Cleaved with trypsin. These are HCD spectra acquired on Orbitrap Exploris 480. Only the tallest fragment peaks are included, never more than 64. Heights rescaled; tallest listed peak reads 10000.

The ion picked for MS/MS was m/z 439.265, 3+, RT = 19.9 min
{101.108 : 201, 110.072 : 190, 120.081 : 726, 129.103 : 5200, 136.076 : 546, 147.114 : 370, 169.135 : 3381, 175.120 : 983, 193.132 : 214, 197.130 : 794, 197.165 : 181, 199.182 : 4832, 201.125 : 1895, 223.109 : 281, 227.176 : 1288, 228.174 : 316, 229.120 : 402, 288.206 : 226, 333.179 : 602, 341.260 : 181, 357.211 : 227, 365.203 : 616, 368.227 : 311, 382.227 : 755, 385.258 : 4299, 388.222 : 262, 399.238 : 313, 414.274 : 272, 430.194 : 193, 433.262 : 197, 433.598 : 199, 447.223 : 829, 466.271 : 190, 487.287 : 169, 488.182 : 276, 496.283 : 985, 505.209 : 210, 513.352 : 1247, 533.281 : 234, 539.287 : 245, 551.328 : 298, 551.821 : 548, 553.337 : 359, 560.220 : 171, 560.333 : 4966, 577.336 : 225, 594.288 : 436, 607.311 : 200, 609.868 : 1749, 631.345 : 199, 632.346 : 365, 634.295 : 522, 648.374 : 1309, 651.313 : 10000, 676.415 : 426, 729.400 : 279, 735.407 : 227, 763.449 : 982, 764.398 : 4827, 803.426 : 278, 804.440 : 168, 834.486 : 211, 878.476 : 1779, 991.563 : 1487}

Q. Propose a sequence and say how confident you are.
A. PVKLDSYKPLR (secure)

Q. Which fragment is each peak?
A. 101.108 [imm. K] | 136.076 [imm. Y] | 169.135 [a2] | 175.120 [y1] | 193.132 [y3^2+] | 197.130 [b2] | 201.125 [int. LD-CO] | 228.174 [int. VK] | 229.120 [int. LD] | 288.206 [y2] | 368.227 [y3-NH3] | 382.227 [y6^2+] | 385.258 [y3] | 433.262 [prec-H2O^3+] | 433.598 [prec-H2O^3+ isotope] | 466.271 [b8^2+] | 496.283 [y8^2+] | 513.352 [y4] | 551.328 [y9-H2O^2+] | 551.821 [y9-NH3^2+] | 553.337 [b5] | 560.333 [y9^2+] | 609.868 [y10^2+] | 676.415 [y5] | 763.449 [y6] | 803.426 [b7] | 878.476 [y7] | 991.563 [y8]

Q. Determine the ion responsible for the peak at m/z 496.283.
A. It is y8^2+ at m/z 496.283: the last 8 residues (LDSYKPLR), charge 2+.

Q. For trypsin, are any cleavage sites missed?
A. n = 1; after K3.

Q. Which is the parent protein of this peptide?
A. FCD domain protein (DEACI_0522, A0A8S0W1U0), residues 7 to 17.